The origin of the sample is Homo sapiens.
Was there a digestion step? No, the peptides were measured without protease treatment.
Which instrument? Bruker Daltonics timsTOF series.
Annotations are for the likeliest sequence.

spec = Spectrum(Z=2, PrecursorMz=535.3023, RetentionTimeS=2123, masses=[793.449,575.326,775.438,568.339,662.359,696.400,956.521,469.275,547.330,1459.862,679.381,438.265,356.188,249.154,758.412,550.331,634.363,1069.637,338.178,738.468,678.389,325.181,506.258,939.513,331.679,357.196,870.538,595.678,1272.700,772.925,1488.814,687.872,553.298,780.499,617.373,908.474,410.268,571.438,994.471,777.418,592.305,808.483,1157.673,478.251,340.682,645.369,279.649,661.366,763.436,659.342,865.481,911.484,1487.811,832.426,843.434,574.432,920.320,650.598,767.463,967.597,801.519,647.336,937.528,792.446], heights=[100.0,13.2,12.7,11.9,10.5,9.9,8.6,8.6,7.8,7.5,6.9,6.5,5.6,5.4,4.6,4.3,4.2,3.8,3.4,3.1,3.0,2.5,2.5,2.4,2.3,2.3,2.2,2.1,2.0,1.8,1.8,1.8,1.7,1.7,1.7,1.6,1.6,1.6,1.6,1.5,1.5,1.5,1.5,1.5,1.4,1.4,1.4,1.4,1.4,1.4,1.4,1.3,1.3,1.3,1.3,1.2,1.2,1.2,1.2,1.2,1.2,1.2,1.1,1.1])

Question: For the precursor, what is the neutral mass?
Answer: (m/z − 1.00728) × 2 = 1068.590 Da.

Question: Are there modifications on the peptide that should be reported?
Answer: No modification to report.

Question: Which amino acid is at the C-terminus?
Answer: The residue is leucine or isoleucine (L/I).

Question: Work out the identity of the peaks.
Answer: y3 at 356.188; y4 at 469.275; y5 at 568.339; y6 at 696.400; y7 at 793.449; y8 at 956.521; y3-H2O at 338.178; y5-H2O at 550.331; y6-H2O at 678.389; y6-NH3 at 679.381; y7-H2O at 775.438; a2 at 249.154; PQV internal at 325.181; PQVL internal at 438.265; PQVLH internal at 575.326; PQVLHS internal at 662.359; y3 13C at 357.196

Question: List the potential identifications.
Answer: IYPQVLHSL (near certain, 99%)

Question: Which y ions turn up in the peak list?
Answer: y3, y4, y5, y6, y7 and y8.

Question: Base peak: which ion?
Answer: m/z 793.449 represents y7, namely the last 7 residues (PQVLHSL), charge 1+.

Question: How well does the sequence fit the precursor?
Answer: Using the theoretical m/z of 535.3057, one obtains an error of -6.3 ppm.